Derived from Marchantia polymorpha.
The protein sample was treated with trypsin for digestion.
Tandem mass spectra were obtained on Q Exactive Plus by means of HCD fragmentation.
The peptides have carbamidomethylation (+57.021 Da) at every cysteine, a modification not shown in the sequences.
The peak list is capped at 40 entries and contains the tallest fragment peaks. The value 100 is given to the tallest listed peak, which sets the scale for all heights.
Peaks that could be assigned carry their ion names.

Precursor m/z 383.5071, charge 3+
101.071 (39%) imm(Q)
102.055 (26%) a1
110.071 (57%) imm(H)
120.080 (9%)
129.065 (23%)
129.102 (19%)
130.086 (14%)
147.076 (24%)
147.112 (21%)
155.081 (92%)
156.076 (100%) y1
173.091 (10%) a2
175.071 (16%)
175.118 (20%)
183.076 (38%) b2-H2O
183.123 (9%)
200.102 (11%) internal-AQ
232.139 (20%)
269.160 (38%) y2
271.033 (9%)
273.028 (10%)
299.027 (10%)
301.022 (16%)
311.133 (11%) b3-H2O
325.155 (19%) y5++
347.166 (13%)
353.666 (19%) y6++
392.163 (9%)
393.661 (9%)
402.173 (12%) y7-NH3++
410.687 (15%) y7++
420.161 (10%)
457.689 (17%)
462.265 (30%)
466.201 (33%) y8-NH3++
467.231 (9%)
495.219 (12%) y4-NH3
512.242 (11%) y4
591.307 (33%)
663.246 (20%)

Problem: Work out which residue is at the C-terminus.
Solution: Histidine, symbol H.

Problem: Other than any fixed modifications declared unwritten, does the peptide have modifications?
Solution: The answer is no.

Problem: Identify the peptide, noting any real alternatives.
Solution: {"EAQNGHQDLH": "firm"}